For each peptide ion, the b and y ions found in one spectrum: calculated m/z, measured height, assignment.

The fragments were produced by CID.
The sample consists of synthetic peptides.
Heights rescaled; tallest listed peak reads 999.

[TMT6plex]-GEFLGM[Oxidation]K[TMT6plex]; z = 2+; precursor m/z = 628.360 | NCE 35
(287.192,138) b1
(376.276,482) y1
(416.234,999) b2
(420.746,17) y5 2+
(485.267,17) y6 2+
(523.311,258) y2
(563.303,740) b3
(580.333,568) y3
(676.387,947) b4
(693.417,293) y4
(733.408,276) b5
(840.485,482) y5
(880.444,190) b6
(969.528,86) y6

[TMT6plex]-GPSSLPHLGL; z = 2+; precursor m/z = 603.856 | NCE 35
(302.207,20) y3
(439.266,190) y4
(453.256,999) b7 2+
(509.798,599) b8 2+
(536.319,190) y5
(538.309,470) b9 2+
(558.308,60) b4
(671.393,509) b5
(768.445,40) b6
(905.504,90) b7
(920.520,10) y9

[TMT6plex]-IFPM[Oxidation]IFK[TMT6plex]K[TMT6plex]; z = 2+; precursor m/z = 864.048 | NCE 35
(343.254,680) b1
(376.276,143) y1
(490.323,999) b2
(570.864,22) y5 2+
(587.375,549) b3
(619.391,329) y6 2+
(676.414,121) b7 2+
(692.925,560) y7 2+
(733.534,263) y2
(734.411,110) b4
(847.495,110) b5
(880.602,296) y3
(993.686,132) y4
(994.563,121) b6
(1140.722,33) y5
(1237.774,790) y6
(1351.821,77) b7
(1384.843,340) y7

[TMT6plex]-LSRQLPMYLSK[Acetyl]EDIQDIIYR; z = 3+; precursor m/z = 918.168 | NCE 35
(293.697,20) b3 2+
(338.182,50) y2
(340.192,10) y5 2+
(343.254,70) b1
(357.727,50) b4 2+
(414.269,40) b5 2+
(430.286,20) b2
(451.266,120) y3
(460.764,10) y7 2+
(462.795,50) b6 2+
(518.277,10) y8 2+
(528.315,230) b7 2+
(564.350,509) y4
(582.798,20) y9 2+
(586.387,70) b3
(609.847,310) b8 2+
(666.389,380) b9 2+
(667.851,100) y10 2+
(679.377,160) y5
(709.905,240) b10 2+
(711.367,60) y11 2+
(714.446,80) b4
(767.909,40) y12 2+
(794.958,260) b11 2+
(807.436,270) y6
(827.530,260) b5
(849.441,90) y13 2+
(859.479,549) b12 2+
(920.520,90) y7
(924.583,30) b6
(963.487,40) y15 2+
(973.535,230) b14 2+
(1020.030,40) y16 2+
(1035.547,420) y8
(1037.564,220) b15 2+
(1055.623,170) b7
(1084.059,40) y17 2+
(1095.077,999) b16 2+
(1151.619,210) b17 2+
(1162.109,50) y18 2+
(1164.589,410) y9
(1205.625,110) y19 2+
(1208.161,170) b18 2+
(1218.687,160) b8
(1289.693,160) b19 2+
(1331.771,150) b9
(1334.695,150) y10
(1418.803,100) b10
(1421.727,280) y11
(1534.811,60) y12
(1588.908,20) b11
(1697.875,20) y13
(1925.968,20) y15

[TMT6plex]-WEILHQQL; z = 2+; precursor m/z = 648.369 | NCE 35
(260.160,20) y2
(376.227,20) y6 2+
(388.219,60) y3
(416.250,30) b1
(440.748,30) y7 2+
(454.763,230) b5 2+
(518.792,819) b6 2+
(525.278,240) y4
(545.292,110) b2
(582.822,999) b7 2+
(638.362,110) y5
(658.376,130) b3
(751.446,50) y6
(771.460,460) b4
(880.489,80) y7
(908.519,480) b5
(1036.578,170) b6

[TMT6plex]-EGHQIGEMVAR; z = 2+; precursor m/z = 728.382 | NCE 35
(246.156,30) y2
(331.668,170) y6 2+
(345.224,40) y3
(359.213,300) b1
(397.722,150) b5 2+
(416.234,160) b2
(426.232,80) b6 2+
(476.265,579) y4
(490.754,999) b7 2+
(520.769,40) y9 2+
(549.280,100) y10 2+
(553.293,430) b3
(556.274,549) b8 2+
(605.308,220) y5
(641.327,90) b10 2+
(662.329,559) y6
(681.352,609) b4
(775.413,430) y7
(794.436,360) b5
(851.457,120) b6
(903.472,360) y8
(980.500,509) b7
(1040.531,330) y9
(1097.552,659) y10
(1111.540,150) b8
(1210.609,200) b9
(1281.646,280) b10

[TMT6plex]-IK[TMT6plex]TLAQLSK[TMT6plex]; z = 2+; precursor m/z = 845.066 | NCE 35
(343.254,240) b1
(376.276,739) y1
(444.789,110) y6 2+
(457.826,100) b4 2+
(463.308,939) y2
(493.344,60) b5 2+
(557.373,310) b6 2+
(576.392,709) y3
(613.915,250) b7 2+
(657.431,230) b8 2+
(673.942,929) y8 2+
(700.512,779) b2
(704.450,529) y4
(775.488,759) y5
(801.560,739) b3
(888.572,500) y6
(914.644,559) b4
(985.681,619) b5
(989.619,999) y7
(1113.740,979) b6
(1226.824,859) b7
(1313.856,589) b8
(1346.877,719) y8

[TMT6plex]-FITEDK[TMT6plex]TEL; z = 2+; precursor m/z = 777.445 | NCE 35
(377.239,250) b1
(482.263,10) y6 2+
(490.323,190) b2
(532.787,10) y7 2+
(589.329,10) y8 2+
(591.370,100) b3
(596.853,200) b6 2+
(647.376,300) b7 2+
(711.898,999) b8 2+
(719.450,809) y4
(720.413,759) b4
(834.477,200) y5
(835.440,859) b5
(963.520,100) y6
(1064.567,370) y7
(1177.651,270) y8

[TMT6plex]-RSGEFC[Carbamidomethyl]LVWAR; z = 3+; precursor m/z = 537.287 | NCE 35
(175.119,268) y1
(193.639,24) b1 2+
(237.155,24) b2 2+
(246.156,122) y2
(265.666,97) b3 2+
(330.187,463) b4 2+
(386.271,24) b1
(402.713,146) y6 2+
(403.722,171) b5 2+
(432.235,560) y3
(473.303,292) b2
(476.247,341) y7 2+
(483.737,755) b6 2+
(530.325,146) b3
(540.279,292) b7 2+
(569.279,49) y9 2+
(589.813,999) b8 2+
(612.795,73) y10 2+
(644.388,828) y5
(659.367,244) b4
(682.853,682) b9 2+
(718.371,950) b10 2+
(804.419,244) y6
(806.436,73) b5
(951.487,219) y7
(966.466,24) b6
(1079.551,73) b7
(1080.530,24) y8
(1137.551,49) y9
(1178.619,97) b8

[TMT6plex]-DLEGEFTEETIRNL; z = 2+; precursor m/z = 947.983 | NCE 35
(345.197,383) b1
(402.246,41) y3
(458.281,164) b2
(515.330,55) y4
(587.324,506) b3
(616.378,342) y5
(644.345,150) b4
(745.420,452) y6
(773.388,547) b5
(775.888,41) y13 2+
(825.415,452) b12 2+
(874.463,178) y7
(882.436,999) b13 2+
(920.456,397) b6
(975.511,150) y8
(1021.504,164) b7
(1122.579,438) y9
(1150.547,370) b8
(1251.622,110) y10
(1279.589,342) b9
(1308.643,616) y11
(1380.637,110) b10
(1437.686,205) y12
(1493.721,41) b11
(1550.770,315) y13

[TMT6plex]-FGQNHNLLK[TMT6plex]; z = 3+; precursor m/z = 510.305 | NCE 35
(301.726,10) y3 2+
(358.747,10) y4 2+
(376.276,729) y1
(377.239,90) b1
(407.214,480) b5 2+
(427.276,130) y5 2+
(434.260,30) b2
(464.235,859) b6 2+
(484.298,50) y6 2+
(489.360,999) y2
(520.777,470) b7 2+
(548.327,200) y7 2+
(562.319,100) b3
(576.838,20) y8 2+
(577.319,260) b8 2+
(602.444,549) y3
(676.362,320) b4
(716.487,380) y4
(813.421,70) b5
(853.546,10) y5

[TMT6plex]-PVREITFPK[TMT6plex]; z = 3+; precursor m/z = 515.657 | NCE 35
(188.642,13) y1 2+
(237.168,145) y2 2+
(291.700,92) b3 2+
(310.702,26) y3 2+
(356.221,145) b4 2+
(376.276,223) y1
(412.763,197) b5 2+
(426.291,66) b2
(463.287,105) b6 2+
(473.328,999) y2
(482.289,26) y6 2+
(536.821,197) b7 2+
(560.340,13) y7 2+
(585.348,66) b8 2+
(609.874,13) y8 2+
(620.397,145) y3
(711.435,13) b4
(721.445,131) y4
(824.519,13) b5
(834.529,53) y5
(925.567,39) b6
(963.571,26) y6
(1072.635,79) b7

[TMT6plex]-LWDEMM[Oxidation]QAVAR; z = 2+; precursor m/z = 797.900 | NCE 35
(246.156,20) y2
(272.664,10) y5 2+
(343.254,220) b1
(345.224,30) y3
(411.702,10) y7 2+
(416.262,40) y4
(476.223,10) y8 2+
(529.334,100) b2
(544.320,50) y5
(644.361,999) b3
(691.356,60) y6
(773.403,210) b4
(822.396,90) y7
(904.444,90) b5
(951.439,559) y8
(1051.479,50) b6
(1066.466,120) y9
(1179.538,40) b7
(1250.575,50) b8
(1252.545,170) y10
(1349.643,40) b9
(1420.680,80) b10